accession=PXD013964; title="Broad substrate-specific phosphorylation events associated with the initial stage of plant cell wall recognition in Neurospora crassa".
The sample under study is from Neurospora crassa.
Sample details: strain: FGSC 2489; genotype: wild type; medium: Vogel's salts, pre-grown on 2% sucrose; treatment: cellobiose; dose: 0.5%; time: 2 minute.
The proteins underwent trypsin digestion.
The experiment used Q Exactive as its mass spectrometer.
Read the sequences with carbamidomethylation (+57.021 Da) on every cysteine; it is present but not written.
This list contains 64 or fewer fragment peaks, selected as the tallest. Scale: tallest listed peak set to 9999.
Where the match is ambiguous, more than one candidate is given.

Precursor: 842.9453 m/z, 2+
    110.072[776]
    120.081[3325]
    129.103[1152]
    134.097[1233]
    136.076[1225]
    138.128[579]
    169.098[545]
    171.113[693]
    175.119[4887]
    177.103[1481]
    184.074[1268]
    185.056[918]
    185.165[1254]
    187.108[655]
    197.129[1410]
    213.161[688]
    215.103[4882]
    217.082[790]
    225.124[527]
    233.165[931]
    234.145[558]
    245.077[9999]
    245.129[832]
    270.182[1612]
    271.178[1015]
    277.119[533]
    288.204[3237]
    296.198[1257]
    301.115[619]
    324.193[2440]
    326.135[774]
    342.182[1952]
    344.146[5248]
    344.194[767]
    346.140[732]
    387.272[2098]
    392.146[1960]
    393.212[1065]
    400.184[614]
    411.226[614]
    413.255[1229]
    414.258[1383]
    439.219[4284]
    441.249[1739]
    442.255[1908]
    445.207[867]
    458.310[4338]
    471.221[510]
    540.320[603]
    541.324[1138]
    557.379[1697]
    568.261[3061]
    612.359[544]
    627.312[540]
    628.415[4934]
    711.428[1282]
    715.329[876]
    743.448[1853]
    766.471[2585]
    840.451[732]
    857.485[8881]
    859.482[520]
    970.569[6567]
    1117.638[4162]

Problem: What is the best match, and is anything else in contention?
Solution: (-17.03)-QIVDEFINDAVAVIR
Est. probability: 99%
Next best: none close

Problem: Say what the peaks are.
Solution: 175.12: y1, 288.20: y2, 387.27: y3, 458.31: y4, 557.38: y5, 628.42: y6, 743.45: y7, 857.49: y8, 970.57: y9, 1117.64: y10, 225.12: b2, 324.19: b3, 439.22: b4, 568.26: b5, 715.33: b6, 271.18: y2-NH3, 840.45: y8-NH3, 197.13: a2, 296.20: a3, 411.23: a4, 171.11: internal AV, 185.17: internal IV-CO, 187.11: internal VD-CO, 213.16: internal IV, 215.10: internal VD, 217.08: internal DE-CO, 245.08: internal DE, 270.18: internal VAV, 277.12: internal EF, 301.12: internal NDA, 326.14: internal VDE-H2O, 344.15: internal VDE, 392.15: internal DEF, 400.18: internal NDAV, 120.08: immonium F

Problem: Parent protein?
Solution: Oxidoreductase (NCU09931, F5H9K1), residues 353 to 367.